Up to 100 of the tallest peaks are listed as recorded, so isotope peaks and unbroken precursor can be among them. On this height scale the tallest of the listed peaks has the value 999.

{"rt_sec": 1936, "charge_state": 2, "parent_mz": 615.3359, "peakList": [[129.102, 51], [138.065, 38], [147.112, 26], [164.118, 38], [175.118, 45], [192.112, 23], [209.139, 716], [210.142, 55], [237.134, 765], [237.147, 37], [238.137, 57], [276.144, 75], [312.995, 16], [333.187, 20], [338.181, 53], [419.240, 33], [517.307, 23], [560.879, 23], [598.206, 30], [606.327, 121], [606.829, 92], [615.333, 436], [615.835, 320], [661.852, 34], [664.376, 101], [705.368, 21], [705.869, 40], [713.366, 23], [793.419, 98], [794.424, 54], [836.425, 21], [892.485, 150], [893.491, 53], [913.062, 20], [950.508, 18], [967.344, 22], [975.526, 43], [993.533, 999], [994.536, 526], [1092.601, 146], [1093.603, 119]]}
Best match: HVTVEFALGTR - 99%
Molecular formula: C55H88N16O16 | Mass error: +0.7 ppm | Explained intensity: 90% | Bond coverage: 8 of 10 | Source protein: Fatty acid synthase (MSMEI_4637, I7GCU8) | Neutral mass: 1228.657 Da | Order not shown by the fragments: A7-L8, G9-T10
Matched peaks: y1 (175.118); y3 (333.187); y5 (517.307); y6 (664.376); y7 (793.419); y8 (892.485); y9 (993.533); y10 (1092.601); b2 (237.134); b3 (338.181); b6 (713.366); y9-H2O (975.526); b4-H2O (419.240); a2 (209.139); p-H2O(2+) (606.327); p(2+) (615.333); a2 M+1 (210.142); b2 M+1 (238.137); p-H2O(2+) M+1 (606.829); p(2+) M+1 (615.835); y7 M+1 (794.424); y8 M+1 (893.491); y9 M+1 (994.536); y10 M+1 (1093.603)

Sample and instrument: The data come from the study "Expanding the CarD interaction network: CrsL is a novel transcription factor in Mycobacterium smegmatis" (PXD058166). Source species: Mycolicibacterium smegmatis. Anti-FLAG M2 resin immunoprecipitation from lysates, elution with 3x FLAG peptide, tryptic digestion; nanoLC on Acclaim PepMap100 50 cm column coupled to Orbitrap Fusion Lumos, label-free. Sample details: material: cells; genotype: CarD-FLAG; treatment: anhydrotetracycline induction; dose: 1 ng/mL anhydrotetracycline; time: exponential phase (6 h); medium: Middlebrook 7H9 with 0.2% glycerol and 0.05% Tween 80; extract: anti-FLAG immunoprecipitation eluate. Proteins were proteolysed with trypsin. Mass spectrometer: Orbitrap Fusion Lumos. Fragmentation method: HCD.